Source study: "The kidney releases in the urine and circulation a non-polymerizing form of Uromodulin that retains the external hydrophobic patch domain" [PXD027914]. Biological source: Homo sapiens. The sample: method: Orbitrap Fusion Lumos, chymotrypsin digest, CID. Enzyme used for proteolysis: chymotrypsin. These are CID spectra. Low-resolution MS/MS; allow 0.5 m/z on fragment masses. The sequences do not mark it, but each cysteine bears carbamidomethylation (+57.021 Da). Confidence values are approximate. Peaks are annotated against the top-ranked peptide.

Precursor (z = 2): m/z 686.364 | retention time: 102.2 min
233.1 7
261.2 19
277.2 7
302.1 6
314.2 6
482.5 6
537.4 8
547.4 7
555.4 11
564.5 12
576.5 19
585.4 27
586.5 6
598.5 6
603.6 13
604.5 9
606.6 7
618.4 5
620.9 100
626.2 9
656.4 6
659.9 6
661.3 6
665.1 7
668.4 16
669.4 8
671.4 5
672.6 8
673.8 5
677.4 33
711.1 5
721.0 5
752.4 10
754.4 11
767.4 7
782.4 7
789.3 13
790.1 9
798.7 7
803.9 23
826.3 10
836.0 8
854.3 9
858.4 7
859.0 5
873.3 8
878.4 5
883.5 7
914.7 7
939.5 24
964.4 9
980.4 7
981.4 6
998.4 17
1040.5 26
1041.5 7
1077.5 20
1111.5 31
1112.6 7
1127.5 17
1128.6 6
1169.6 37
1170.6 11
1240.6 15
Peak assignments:
233.1 a2
261.2 b2
314.2 y3-H2O
585.4 b10++
618.4 b5
620.9 b11++ or y11-H2O++
671.4 b6-H2O
677.4 prec-H2O++
754.4 y7
826.3 b7
883.5 y8
939.5 b8
980.4 y9-H2O
998.4 y9
1040.5 b9
1041.5 b9 iso1
1111.5 y10
1112.6 y10 iso1
1169.6 b10
1170.6 b10 iso1
1240.6 b11
Best match: IFIDEAHITEAL [very high, 99%]
Modifications: none | Theoretical neutral mass: 1370.7082 Da | Backbone bonds with an ion: 9 of 11